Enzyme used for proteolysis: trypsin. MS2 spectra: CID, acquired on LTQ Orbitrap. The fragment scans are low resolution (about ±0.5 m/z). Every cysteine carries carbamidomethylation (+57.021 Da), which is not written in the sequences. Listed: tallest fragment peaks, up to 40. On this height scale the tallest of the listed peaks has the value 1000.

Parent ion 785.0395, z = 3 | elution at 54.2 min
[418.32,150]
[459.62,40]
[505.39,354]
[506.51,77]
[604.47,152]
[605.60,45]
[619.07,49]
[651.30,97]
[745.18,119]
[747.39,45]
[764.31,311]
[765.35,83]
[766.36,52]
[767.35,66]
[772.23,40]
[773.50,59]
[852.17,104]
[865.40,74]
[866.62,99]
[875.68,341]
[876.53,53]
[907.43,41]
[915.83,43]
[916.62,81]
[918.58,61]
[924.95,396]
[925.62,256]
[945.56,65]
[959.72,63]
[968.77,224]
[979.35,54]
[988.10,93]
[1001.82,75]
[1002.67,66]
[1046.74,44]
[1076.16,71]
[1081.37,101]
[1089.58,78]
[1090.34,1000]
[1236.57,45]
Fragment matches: 418.32 = y3 +GWR | 505.39 = y4 +S | 604.47 = y5 +V | 918.58 = y7 +QW | 745.18 = y12++ | 852.17 = y14++ +LT | 651.30 = b5 | 764.31 = b6 +L | 865.40 = b7 +T | 979.35 = b8 +N | 1236.57 = b10 +QE | 619.07 = b10++ | 875.68 = b14++ | 924.95 = b15++ +V | 968.77 = b16++ +S | 1090.34 = b18++ +GW | 747.39 = b6-NH3 | 1089.58 = b9-H2O | 866.62 = b14-H2O++ | 959.72 = b16-H2O++ | 988.10 = b17-H2O++ | 1081.37 = b18-H2O++ | 506.51 = y4 isotope | 605.60 = y5 isotope | 765.35 = b6 isotope
Suggested sequence: NFM[+15.9949]ELLTNQEAQQWVSGWR, high, 99%
Formula: C104H153N29O32S | Mass error: +0.4 ppm | Bonds covered: 10 of 18 | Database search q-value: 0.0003 | Neutral mass: 2352.097 Da | Stretches of unproven order: N1-L5, Q9-E10, A11-Q12, Q13-W14, G17-W18